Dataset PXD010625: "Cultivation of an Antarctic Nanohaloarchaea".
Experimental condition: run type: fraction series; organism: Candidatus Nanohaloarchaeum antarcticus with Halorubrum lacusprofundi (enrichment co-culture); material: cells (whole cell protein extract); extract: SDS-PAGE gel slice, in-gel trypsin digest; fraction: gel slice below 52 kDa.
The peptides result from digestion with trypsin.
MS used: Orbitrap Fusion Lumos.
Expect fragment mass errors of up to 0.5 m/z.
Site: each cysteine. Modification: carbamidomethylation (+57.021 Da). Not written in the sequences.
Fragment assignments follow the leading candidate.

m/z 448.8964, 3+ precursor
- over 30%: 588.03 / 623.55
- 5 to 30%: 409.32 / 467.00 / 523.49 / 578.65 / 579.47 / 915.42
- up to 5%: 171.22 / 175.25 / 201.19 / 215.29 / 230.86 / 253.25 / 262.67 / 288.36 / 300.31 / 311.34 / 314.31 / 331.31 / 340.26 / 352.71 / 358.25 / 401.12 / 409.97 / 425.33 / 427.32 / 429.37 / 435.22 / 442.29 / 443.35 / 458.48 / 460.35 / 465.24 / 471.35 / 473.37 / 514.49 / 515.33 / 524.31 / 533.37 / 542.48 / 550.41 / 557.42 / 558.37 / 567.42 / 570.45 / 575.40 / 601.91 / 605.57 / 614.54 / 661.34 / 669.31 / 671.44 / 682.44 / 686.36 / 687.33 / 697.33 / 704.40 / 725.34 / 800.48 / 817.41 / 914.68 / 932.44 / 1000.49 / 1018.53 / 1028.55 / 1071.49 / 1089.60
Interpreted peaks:
* 175.25 = y1
* 331.31 = y2
* 460.35 = y3
* 230.86 = y3 2+
* 409.32 = y6 2+
* 467.00 = y7 2+
* 523.49 = y8 2+
* 588.03 = y9 2+
* 623.55 = y10 2+
* 171.22 = b2
* 558.37 = y4-NH3
* 687.33 = y5-NH3
* 800.48 = y6-NH3
* 915.42 = y7-NH3
* 1028.55 = y8-NH3
* 578.65 = y9-H2O 2+
* 614.54 = y10-H2O 2+
Putative peptide: VAELDLEDERR
Conf.: secure, 99%
Modifications: none
Monoisotopic mass: 1343.6681 Da
Bond coverage: 8 of 10
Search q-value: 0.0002
Stretches of unproven order: L6-D8